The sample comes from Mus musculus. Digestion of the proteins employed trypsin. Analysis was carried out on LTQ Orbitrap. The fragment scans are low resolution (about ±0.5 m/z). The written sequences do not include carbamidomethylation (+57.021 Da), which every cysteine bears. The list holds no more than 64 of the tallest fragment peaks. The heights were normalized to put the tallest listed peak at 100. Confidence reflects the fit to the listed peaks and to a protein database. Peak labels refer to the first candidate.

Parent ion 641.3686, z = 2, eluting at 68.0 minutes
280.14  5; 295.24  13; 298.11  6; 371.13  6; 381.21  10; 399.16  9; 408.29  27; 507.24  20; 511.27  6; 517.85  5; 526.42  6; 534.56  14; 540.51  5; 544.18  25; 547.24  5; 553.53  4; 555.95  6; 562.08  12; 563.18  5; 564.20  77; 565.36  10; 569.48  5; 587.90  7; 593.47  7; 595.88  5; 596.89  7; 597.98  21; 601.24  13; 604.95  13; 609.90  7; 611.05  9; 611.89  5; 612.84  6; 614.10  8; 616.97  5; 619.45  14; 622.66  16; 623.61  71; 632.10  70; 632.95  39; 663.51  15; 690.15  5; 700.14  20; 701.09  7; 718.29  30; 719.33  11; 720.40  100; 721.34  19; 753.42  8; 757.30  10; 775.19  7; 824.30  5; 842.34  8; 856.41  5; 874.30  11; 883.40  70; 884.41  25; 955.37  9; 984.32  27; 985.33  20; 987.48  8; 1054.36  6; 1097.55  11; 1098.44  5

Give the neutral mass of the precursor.
The m/z less the proton mass (1.00728), all multiplied by 2, is 1280.723 Da.

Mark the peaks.
b(3)-H2O at 280.14; y(2) at 295.24; b(3) at 298.11; a(4) at 371.13; b(4)-H2O at 381.21; b(4) at 399.16; y(3) at 408.29; y(4) at 507.24; b(5)-H2O at 544.18; y(5)-NH3 at 547.24; b(5) at 562.08; b(5) isotope at 563.18; y(5) at 564.20; y(5) isotope at 565.36; y(11) 2+ at 597.98; b(6)-H2O at 601.24; b(6) at 619.45; precursor-H2O 2+ at 632.10; y(6) at 663.51; b(7) at 718.29; b(7) isotope at 719.33; y(7) at 720.40; y(7) isotope at 721.34; b(8)-H2O at 757.30; b(8) at 775.19; b(9)-H2O at 856.41; b(9) at 874.30; y(8) at 883.40; y(8) isotope at 884.41; y(9) at 984.32; y(9) isotope at 985.33; b(10) at 987.48; y(10) at 1097.55; y(10) isotope at 1098.44

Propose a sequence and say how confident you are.
SPLTYGVGVLNR(+6), very high

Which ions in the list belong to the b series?
b3, b4, b5, b6, b7, b8, b9 and b10.

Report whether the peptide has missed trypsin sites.
Count: 0.